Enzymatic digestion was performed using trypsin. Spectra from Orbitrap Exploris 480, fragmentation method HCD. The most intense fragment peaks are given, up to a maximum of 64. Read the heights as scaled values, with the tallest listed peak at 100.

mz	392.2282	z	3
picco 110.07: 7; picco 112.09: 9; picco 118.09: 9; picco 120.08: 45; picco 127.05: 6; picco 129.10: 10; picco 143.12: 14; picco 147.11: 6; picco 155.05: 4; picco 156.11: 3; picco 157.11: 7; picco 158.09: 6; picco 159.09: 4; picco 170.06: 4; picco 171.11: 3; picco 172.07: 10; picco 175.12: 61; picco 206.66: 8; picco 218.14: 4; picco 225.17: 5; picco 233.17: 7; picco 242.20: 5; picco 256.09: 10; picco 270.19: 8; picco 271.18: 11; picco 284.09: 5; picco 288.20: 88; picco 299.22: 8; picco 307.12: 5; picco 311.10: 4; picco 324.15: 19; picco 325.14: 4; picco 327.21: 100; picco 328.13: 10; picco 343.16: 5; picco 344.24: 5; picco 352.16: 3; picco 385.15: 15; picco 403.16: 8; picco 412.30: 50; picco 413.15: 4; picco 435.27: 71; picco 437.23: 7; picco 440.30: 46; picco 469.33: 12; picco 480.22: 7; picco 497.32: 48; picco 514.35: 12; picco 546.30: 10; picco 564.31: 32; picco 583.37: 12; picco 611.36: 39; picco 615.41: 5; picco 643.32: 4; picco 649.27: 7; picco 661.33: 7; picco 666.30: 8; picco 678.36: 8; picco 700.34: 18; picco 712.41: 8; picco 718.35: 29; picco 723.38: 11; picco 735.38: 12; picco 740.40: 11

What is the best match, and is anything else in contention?
1. RIGIGNEFIR | near certain

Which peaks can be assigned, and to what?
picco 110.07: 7 [?]; picco 112.09: 9 [R-NH3 immonium]; picco 118.09: 9 [?]; picco 120.08: 45 [F immonium]; picco 127.05: 6 [?]; picco 129.10: 10 [?]; picco 143.12: 14 [int. IG-CO]; picco 147.11: 6 [?]; picco 155.05: 4 [?]; picco 156.11: 3 [?]; picco 157.11: 7 [y1-H2O]; picco 158.09: 6 [y1-NH3]; picco 159.09: 4 [?]; picco 170.06: 4 [?]; picco 171.11: 3 [int. IG]; picco 172.07: 10 [int. GN]; picco 175.12: 61 [y1]; picco 206.66: 8 [?]; picco 218.14: 4 [y3²⁺]; picco 225.17: 5 [?]; picco 233.17: 7 [?]; picco 242.20: 5 [a2]; picco 256.09: 10 [?]; picco 270.19: 8 [b2]; picco 271.18: 11 [y2-NH3]; picco 284.09: 5 [?]; picco 288.20: 88 [y2]; picco 299.22: 8 [a3]; picco 307.12: 5 [?]; picco 311.10: 4 [?]; picco 324.15: 19 [?]; picco 325.14: 4 [?]; picco 327.21: 100 [b3]; picco 328.13: 10 [?]; picco 343.16: 5 [?]; picco 344.24: 5 [?]; picco 352.16: 3 [?]; picco 385.15: 15 [?]; picco 403.16: 8 [?]; picco 412.30: 50 [a4]; picco 413.15: 4 [?]; picco 435.27: 71 [y3]; picco 437.23: 7 [?]; picco 440.30: 46 [b4]; picco 469.33: 12 [a5]; picco 480.22: 7 [?]; picco 497.32: 48 [b5]; picco 514.35: 12 [?]; picco 546.30: 10 [y4-H2O]; picco 564.31: 32 [y4]; picco 583.37: 12 [a6]; picco 611.36: 39 [b6]; picco 615.41: 5 [?]; picco 643.32: 4 [?]; picco 649.27: 7 [?]; picco 661.33: 7 [y5-NH3]; picco 666.30: 8 [?]; picco 678.36: 8 [y5]; picco 700.34: 18 [?]; picco 712.41: 8 [a7]; picco 718.35: 29 [y6-NH3]; picco 723.38: 11 [b7-NH3]; picco 735.38: 12 [y6]; picco 740.40: 11 [b7]

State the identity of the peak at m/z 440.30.
That peak, m/z 440.30, is b4: the first 4 residues (RIGI), charge 1+.